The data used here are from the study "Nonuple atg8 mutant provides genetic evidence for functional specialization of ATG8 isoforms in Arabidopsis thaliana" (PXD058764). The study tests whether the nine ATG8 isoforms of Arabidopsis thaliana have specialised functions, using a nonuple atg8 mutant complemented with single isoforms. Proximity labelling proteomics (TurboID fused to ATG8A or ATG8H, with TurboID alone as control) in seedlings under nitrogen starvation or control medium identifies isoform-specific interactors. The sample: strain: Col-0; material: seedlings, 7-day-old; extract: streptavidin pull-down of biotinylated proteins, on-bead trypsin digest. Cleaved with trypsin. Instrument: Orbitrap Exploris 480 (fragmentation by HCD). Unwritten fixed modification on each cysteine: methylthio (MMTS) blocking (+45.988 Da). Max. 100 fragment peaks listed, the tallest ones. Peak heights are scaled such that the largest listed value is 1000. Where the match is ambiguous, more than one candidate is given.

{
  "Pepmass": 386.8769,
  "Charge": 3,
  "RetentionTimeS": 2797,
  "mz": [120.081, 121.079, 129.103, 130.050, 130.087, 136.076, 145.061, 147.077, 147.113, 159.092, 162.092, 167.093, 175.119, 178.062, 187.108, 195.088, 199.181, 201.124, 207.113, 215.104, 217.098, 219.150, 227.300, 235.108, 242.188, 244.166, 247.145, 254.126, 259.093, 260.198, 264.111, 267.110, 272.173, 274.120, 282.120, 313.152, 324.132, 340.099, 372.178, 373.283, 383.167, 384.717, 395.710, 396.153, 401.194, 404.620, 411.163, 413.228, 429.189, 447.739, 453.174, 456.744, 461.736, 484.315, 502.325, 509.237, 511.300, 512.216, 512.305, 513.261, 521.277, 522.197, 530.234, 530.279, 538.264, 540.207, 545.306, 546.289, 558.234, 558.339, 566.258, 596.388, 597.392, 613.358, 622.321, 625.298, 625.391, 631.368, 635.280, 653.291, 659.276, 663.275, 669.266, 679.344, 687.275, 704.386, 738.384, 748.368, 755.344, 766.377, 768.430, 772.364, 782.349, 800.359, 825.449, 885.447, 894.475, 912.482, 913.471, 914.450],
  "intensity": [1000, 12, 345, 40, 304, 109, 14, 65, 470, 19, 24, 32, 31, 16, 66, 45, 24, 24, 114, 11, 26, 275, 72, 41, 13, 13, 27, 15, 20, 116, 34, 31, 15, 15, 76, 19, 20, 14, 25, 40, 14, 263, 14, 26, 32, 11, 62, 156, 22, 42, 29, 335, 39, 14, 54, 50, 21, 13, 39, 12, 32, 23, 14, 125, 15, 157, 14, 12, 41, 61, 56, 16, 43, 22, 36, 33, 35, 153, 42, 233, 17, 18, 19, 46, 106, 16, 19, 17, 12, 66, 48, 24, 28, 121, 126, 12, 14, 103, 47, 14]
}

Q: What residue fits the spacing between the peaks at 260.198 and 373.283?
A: The gap equals 113.085 and corresponds to leucine or isoleucine (L/I), which has a residue mass of 113.084.

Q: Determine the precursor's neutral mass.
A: Result 1157.609 Da; calc: (m/z − 1.00728) × 3.

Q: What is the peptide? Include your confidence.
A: VFSGHEELLK
Confidence in the match: 0.99

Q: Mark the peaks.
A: 120.081 -> immonium F, 147.113 -> y1, 129.103 -> y1-H2O, 456.744 -> y8++, 130.087 -> y1-NH3, 219.150 -> a2, 384.717 -> y6++, 413.228 -> y7++, 631.368 -> y5, 825.449 -> y7, 530.279 -> y9++, 260.198 -> y2, 207.113 -> int. FS-CO, 912.482 -> y8, 282.120 -> int. SGH, 411.163 -> int. SGHE, 502.325 -> y4, 509.237 -> int. HEEL, 768.430 -> y6, 195.088 -> int. GH, 447.739 -> y8-H2O++, 235.108 -> int. FS, 373.283 -> y3, 264.111 -> int. SGH-H2O, 521.277 -> y9-H2O++, 167.093 -> int. GH-CO, 267.110 -> int. HE, 453.174 -> int. GHEE, 247.145 -> b2, 217.098 -> int. FS-H2O, 396.153 -> int. HEE, 372.178 -> int. EEL, 429.189 -> int. FSGH, 613.358 -> y5-H2O, 259.093 -> int. EE, 324.132 -> int. GHE, 484.315 -> y4-H2O, 894.475 -> y8-H2O, 145.061 -> int. SG, 242.188 -> y2-H2O